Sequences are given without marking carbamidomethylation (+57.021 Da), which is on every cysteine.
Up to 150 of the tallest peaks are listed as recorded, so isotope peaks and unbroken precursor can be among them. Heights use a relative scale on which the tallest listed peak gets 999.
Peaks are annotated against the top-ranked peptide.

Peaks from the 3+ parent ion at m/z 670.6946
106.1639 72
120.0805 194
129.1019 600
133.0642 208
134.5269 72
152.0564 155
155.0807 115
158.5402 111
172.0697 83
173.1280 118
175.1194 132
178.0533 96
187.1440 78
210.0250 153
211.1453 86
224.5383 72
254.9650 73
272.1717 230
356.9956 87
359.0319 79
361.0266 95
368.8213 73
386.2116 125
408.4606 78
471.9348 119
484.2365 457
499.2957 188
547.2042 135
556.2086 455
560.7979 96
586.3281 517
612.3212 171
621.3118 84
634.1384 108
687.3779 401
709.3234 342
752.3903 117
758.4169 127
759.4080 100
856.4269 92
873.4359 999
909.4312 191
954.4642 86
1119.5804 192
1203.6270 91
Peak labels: 175.1194 y_1, 272.1717 y_2, 386.2116 y_3, 484.2365 internal PGTLD, 499.2957 y_4, 586.3281 y_5, 612.3212 y_12-H2O++, 687.3779 y_6, 752.3903 b_8-NH3, 758.4169 y_7, 856.4269 y_8-NH3, 873.4359 y_8
Candidate sequences:
1. LNGGQVSLPGTLDATSINPR (confidence 0.90)
Mods: none; Formula: C85H144N26O30; Calculated monoisotopic mass: 2009.0542 Da; Mass error: +3.9 ppm; Cleavages seen: 8 of 19; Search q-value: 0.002; From protein: Protein AsmA (asmA, P28249); Organism: Escherichia coli; Measured neutral mass: 2009.062 Da; Residues the ladder does not order: L1-L12

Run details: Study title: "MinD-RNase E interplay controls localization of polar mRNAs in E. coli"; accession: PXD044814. The sample was taken from Escherichia coli. Sample conditions: strain: chi1488 (minicell-producing); material: minicells (cell poles); extract: anti-GFP pull-down of MS2-GFP-bound RNA, on-bead tryptic digest. Proteins were proteolysed with trypsin. Acquired on Q Exactive Plus. Fragment m/z values are singly charged equivalents where a charge could be assigned, and as recorded otherwise.